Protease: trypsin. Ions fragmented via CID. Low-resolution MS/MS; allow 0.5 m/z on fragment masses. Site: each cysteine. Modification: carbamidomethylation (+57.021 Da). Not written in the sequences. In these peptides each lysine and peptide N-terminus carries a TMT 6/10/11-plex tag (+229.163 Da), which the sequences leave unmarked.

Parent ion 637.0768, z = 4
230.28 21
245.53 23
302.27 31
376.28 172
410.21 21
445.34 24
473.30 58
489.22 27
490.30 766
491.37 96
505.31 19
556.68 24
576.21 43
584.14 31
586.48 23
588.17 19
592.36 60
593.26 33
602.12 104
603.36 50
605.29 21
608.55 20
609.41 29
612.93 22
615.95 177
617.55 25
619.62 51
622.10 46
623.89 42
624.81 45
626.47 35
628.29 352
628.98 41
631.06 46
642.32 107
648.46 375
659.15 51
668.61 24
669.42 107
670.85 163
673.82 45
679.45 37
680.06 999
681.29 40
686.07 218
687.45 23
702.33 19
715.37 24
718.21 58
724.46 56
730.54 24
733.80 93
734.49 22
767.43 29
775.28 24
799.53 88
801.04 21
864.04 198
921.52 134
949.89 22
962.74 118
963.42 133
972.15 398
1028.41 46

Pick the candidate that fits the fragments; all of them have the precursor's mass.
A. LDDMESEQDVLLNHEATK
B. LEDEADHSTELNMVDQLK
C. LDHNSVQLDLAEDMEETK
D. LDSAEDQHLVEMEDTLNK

Answer: D, LDSAEDQHLVEMEDTLNK. Ion matches (b and y): 2 for A, 6 for B, 4 for C and 16 for D.

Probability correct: 99%
Explained peaks:
ion	m/z
y2	490.30
b15(2+)	972.15
b13(2+)	864.04
y1	376.28
b14(2+)	921.52
b15-NH3(2+) or b15-H2O(2+)	963.42
b10(2+)	669.42
y2+i	491.37
b11(2+)	733.80
b12(2+)	799.53
y2-NH3	473.30
y4-NH3	687.45